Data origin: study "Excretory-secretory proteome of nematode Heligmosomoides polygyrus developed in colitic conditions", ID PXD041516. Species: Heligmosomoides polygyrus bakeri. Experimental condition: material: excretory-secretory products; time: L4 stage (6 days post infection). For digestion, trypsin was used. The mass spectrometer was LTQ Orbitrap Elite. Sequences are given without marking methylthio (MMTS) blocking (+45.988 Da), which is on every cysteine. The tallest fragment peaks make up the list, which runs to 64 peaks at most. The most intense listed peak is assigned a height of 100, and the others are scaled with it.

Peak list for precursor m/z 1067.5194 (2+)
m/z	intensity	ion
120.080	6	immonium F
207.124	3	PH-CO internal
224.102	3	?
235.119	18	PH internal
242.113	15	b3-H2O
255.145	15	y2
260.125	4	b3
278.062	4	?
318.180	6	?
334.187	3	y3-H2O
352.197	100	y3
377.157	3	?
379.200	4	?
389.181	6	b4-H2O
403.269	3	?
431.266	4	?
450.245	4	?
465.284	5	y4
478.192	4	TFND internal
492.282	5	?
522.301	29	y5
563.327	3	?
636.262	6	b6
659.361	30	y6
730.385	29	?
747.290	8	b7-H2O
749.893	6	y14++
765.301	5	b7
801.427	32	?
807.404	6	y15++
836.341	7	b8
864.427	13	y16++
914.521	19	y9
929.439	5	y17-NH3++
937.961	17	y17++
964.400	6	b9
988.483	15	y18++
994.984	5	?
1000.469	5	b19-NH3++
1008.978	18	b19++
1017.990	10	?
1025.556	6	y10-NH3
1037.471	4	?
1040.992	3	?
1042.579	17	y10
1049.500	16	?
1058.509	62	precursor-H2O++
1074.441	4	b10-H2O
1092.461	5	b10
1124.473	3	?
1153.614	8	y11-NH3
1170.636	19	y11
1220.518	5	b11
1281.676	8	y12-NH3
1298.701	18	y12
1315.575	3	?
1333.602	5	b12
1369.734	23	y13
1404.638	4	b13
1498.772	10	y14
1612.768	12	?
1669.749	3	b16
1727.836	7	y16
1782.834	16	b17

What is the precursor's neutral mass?
From (m/z − 1.00728) × 2 we get 2133.024 Da.

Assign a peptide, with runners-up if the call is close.
GTTFNDEAQQQLAAHGLPHV
Reliability: almost certain